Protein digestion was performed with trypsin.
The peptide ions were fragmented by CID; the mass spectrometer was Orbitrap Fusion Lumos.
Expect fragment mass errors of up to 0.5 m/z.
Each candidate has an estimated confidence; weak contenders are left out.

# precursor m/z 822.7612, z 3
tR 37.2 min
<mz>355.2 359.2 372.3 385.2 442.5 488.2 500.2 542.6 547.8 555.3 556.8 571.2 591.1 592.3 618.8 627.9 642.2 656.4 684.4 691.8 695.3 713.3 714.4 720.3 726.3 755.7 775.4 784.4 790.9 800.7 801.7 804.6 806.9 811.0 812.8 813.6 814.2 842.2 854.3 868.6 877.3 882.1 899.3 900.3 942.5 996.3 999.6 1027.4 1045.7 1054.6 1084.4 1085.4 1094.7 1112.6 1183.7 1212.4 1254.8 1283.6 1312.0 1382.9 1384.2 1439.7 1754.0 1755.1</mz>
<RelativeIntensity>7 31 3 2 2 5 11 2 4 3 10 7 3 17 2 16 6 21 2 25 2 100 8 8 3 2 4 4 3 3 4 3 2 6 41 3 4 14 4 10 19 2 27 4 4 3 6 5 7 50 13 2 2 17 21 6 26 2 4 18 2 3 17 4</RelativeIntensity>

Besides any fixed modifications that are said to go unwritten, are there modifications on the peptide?
Affirmative: a TMT 6/10/11-plex tag on the N-terminus.

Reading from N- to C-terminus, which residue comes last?
Arginine, written R.

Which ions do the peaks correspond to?
y3 at 359.2 | b2 at 442.5 | y4 at 488.2 | b7++ at 500.2 | b3 at 555.3 | b8++ at 556.8 | b9++ at 592.3 | b10++ at 627.9 | y13++ at 642.2 | b11++ or a4 at 656.4 | b4 at 684.4 | b12++ at 691.8 | y6-H2O at 695.3 | y6 at 713.3 | y6 13C at 714.4 | b13++ at 720.3 | b14-H2O++ at 775.4 | b14++ at 784.4 | b15++ at 812.8 | b5 at 813.6 | y7 at 842.2 | b16-H2O++ at 868.6 | b16++ at 877.3 | y8 at 899.3 | y8 13C at 900.3 | b6 at 942.5 | b7 at 999.6 | y9 at 1027.4 | b19-H2O++ at 1045.7 | b19++ at 1054.6 | y10 at 1084.4 | y10 13C at 1085.4 | b8 at 1112.6 | b9 at 1183.7 | y12 at 1212.4 | b10 at 1254.8 | y13 at 1283.6 | b12 at 1382.9 | b13 at 1439.7 | b16 at 1754.0 | b16 13C at 1755.1

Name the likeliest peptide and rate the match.
[TMT6plex]-VLLEEEGLAAGAGQGEPQEPSR (prob. 99%)

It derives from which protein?
182 kDa tankyrase-1-binding protein (Tnks1bp1, P58871), residues 1470 to 1491.

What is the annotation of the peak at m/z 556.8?
m/z 556.8 is labelled b8++, which refers to the first 8 residues (VLLEEEGL), charge 2+.

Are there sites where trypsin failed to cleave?
No.

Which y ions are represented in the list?
y3, y4, y6, y7, y8, y9, y10, y12 and y13.